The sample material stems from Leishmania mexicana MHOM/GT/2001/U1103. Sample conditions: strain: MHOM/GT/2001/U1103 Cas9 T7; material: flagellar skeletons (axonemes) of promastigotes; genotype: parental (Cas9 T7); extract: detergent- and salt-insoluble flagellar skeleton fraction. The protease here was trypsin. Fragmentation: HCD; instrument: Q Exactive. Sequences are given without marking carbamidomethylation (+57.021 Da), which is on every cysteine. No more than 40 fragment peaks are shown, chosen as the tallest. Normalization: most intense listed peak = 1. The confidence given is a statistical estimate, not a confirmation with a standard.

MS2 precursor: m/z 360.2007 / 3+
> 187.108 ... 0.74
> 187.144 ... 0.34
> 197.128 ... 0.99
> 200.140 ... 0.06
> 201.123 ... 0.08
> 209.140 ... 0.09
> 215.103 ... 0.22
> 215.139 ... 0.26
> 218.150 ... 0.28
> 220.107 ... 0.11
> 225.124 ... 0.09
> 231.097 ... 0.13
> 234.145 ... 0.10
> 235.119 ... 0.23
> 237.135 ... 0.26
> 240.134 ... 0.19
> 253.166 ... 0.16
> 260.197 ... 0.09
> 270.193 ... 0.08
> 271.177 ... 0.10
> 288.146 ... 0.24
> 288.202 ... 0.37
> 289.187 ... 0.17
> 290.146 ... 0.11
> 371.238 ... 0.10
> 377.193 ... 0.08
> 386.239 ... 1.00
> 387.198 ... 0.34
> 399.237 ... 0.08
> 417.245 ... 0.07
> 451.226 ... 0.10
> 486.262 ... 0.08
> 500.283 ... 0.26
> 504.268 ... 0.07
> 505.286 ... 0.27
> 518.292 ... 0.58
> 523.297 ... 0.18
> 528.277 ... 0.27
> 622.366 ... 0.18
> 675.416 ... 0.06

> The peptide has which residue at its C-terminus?
It is lysine (K).

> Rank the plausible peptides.
  EIDVVHPAAK [99%]

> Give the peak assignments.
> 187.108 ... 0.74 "?"
> 187.144 ... 0.34 "?"
> 197.128 ... 0.99 "?"
> 200.140 ... 0.06 "y2-H2O"
> 201.123 ... 0.08 "y2-NH3"
> 209.140 ... 0.09 "?"
> 215.103 ... 0.22 "?"
> 215.139 ... 0.26 "a2"
> 218.150 ... 0.28 "y2"
> 220.107 ... 0.11 "?"
> 225.124 ... 0.09 "b2-H2O"
> 231.097 ... 0.13 "?"
> 234.145 ... 0.10 "?"
> 235.119 ... 0.23 "?"
> 237.135 ... 0.26 "?"
> 240.134 ... 0.19 "internal PAA"
> 253.166 ... 0.16 "?"
> 260.197 ... 0.09 "?"
> 270.193 ... 0.08 "?"
> 271.177 ... 0.10 "y3-H2O"
> 288.146 ... 0.24 "?"
> 288.202 ... 0.37 "?"
> 289.187 ... 0.17 "y3"
> 290.146 ... 0.11 "?"
> 371.238 ... 0.10 "?"
> 377.193 ... 0.08 "internal HPAA"
> 386.239 ... 1.00 "y4"
> 387.198 ... 0.34 "?"
> 399.237 ... 0.08 "?"
> 417.245 ... 0.07 "?"
> 451.226 ... 0.10 "internal DVVH"
> 486.262 ... 0.08 "?"
> 500.283 ... 0.26 "?"
> 504.268 ... 0.07 "?"
> 505.286 ... 0.27 "?"
> 518.292 ... 0.58 "?"
> 523.297 ... 0.18 "y5"
> 528.277 ... 0.27 "?"
> 622.366 ... 0.18 "y6"
> 675.416 ... 0.06 "?"

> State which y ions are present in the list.
y2, y3, y4, y5 and y6.